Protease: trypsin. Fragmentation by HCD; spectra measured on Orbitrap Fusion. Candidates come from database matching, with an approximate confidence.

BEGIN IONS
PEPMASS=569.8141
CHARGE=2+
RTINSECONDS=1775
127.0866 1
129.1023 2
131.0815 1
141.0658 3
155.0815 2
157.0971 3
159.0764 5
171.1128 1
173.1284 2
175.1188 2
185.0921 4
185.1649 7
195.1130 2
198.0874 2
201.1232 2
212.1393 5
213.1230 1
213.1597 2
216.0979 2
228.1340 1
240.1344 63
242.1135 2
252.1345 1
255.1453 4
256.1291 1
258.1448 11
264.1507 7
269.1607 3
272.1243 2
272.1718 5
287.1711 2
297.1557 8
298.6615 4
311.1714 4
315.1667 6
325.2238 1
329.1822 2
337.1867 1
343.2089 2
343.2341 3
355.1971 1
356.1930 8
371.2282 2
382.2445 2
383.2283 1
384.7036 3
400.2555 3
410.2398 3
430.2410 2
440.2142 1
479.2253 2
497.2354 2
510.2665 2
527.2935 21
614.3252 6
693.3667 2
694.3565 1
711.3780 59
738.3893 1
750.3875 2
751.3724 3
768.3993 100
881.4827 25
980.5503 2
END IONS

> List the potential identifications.
GTVIGPSPSAPR
Estimated confidence: high, 99%
Alternatives: none

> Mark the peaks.
mz,ion
175.1188,y1
272.1718,y2
343.2089,y3
430.2410,y4
527.2935,y5
614.3252,y6
711.3780,y7
356.1930,y7^2
768.3993,y8
384.7036,y8^2
881.4827,y9
980.5503,y10
159.0764,b2
258.1448,b3
371.2282,b4
255.1453,y2-NH3
510.2665,y5-NH3
298.6615,y6-H2O^2
693.3667,y7-H2O
694.3565,y7-NH3
750.3875,y8-H2O
751.3724,y8-NH3
141.0658,b2-H2O
240.1344,b3-H2O
410.2398,b5-H2O
131.0815,a2
343.2341,a4
127.0866,int(GP-CO)
155.0815,int(GP)
157.0971,int(PS-CO)
171.1128,int(IG)
173.1284,int(TV-CO)
185.0921,int(PS)
185.1649,int(VI-CO)
201.1232,int(TV)
213.1597,int(VI)
242.1135,int(GPS)
256.1291,int(PSA)
272.1243,int(SPS)
355.1971,int(IGPS)
440.2142,int(PSPSA)

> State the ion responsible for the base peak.
The signal at m/z 768.3993 corresponds to y8, namely the last 8 residues (GPSPSAPR), charge 1+.

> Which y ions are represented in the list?
y1, y2, y3, y4, y5, y6, y7, y8, y9 and y10.

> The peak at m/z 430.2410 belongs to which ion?
The identity of the m/z 430.2410 peak is y4: the last 4 residues (SAPR), charge 1+.